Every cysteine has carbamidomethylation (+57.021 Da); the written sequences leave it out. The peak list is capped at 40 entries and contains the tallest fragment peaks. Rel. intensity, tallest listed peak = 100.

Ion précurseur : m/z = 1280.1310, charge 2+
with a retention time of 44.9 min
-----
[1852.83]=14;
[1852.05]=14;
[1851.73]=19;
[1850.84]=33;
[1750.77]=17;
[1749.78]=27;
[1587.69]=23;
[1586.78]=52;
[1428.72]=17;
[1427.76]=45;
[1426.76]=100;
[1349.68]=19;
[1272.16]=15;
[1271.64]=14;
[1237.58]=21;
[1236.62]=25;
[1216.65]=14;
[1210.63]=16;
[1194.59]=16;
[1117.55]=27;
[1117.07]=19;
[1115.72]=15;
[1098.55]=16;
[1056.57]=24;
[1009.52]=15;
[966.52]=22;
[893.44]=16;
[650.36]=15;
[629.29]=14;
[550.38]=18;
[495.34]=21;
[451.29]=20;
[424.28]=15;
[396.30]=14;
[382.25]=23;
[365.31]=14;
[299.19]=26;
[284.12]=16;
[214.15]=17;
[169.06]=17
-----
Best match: VGGLPVSVTYCPLCYTNQVFER (confident, 99%)
Modified residues: only the fixed ones
Chemical formula: C114H175N29O34S2
Calculated monoisotopic mass: 2558.2298 Da
Precursor error: +6.9 ppm
Bonds covered: 12 of 21
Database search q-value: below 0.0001
From protein: DUF3179 domain-containing protein (Nmar_1096, A9A4L4)
Protein's organism: Nitrosopumilus maritimus
Observed mass: 2558.247 Da
Residues whose order the peaks leave open: V1-G3, V6-V8, P12-L13, T16-Q18, F20-R22
Interpreted peaks:
451.29: y3
550.38: y4
893.44: y7
1056.57: y8
1216.65: y9
1426.76: y11
1586.78: y12
1749.78: y13
1850.84: y14
1117.07: y18²⁺
214.15: b3
424.28: b5
966.52: y15-H2O²⁺
1115.72: b11-H2O
299.19: a4
396.30: a5
495.34: a6
1427.76: y11 M+1
1587.69: y12 M+1
1750.77: y13 M+1
1851.73: y14 M+1

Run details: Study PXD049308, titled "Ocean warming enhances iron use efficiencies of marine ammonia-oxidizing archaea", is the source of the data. The origin of the sample is Nitrosopumilus maritimus SCM1. The digestion used trypsin. Tandem mass spectra were obtained on Orbitrap Fusion. The fragment scans are low resolution (about ±0.5 m/z).